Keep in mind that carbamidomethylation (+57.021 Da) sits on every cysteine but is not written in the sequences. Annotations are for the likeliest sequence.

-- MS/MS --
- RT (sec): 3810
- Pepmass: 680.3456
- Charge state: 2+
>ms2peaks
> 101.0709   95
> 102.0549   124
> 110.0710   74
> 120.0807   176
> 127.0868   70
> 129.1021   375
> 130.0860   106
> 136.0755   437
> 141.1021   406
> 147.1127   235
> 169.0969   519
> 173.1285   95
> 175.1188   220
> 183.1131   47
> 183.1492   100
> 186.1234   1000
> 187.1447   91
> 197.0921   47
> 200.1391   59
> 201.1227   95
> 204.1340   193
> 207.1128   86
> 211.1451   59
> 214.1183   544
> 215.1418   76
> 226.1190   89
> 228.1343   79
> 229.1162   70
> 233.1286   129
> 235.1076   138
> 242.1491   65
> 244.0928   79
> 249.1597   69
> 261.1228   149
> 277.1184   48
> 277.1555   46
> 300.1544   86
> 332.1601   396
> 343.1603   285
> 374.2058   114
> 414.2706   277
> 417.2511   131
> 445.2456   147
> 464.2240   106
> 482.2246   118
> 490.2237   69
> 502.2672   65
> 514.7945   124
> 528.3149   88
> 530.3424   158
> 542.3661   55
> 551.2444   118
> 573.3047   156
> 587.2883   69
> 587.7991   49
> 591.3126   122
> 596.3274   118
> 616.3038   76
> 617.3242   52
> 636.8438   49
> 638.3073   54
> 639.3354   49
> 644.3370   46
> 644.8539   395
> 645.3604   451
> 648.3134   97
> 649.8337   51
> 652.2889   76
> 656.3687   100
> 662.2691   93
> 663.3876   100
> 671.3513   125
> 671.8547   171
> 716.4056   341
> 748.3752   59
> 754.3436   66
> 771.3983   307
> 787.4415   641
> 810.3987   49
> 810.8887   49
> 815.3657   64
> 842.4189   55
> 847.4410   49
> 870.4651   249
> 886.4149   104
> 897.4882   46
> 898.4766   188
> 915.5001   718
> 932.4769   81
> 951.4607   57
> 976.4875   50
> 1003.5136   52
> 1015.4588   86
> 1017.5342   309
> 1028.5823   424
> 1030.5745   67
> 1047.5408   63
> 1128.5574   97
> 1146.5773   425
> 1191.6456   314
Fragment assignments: y1 at 147.1127 | y2 at 204.1340 | y4 at 414.2706 | y5 at 528.3149 | y6 at 656.3687 | y7 at 771.3983 | y8 at 870.4651 | y9 at 1017.5342 | y10 at 1146.5773 | b2 at 214.1183 | b3 at 343.1603 | b4 at 490.2237 | y1-H2O at 129.1021 | y1-NH3 at 130.0860 | y10-H2O at 1128.5574 | b2-NH3 at 197.0921 | a2 at 186.1234 | Q immonium at 101.0709 | E immonium at 102.0549 | F immonium at 120.0807
Best candidate: NVEFVDQNPIGK
Confidence: 0.99
Modifications: none
Monoisotopic mass: 1358.6830 Da
Error: -4.7 ppm
Bonds covered: 9 of 11
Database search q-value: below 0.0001
Observed mass: 1358.677 Da
Order not shown by the fragments: N1-V2, P9-I10

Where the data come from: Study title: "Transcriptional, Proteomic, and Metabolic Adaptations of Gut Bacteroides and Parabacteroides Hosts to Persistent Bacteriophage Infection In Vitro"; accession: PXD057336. Protease for the digest: trypsin. Tandem mass spectra were obtained on Orbitrap Exploris 480 by means of HCD fragmentation.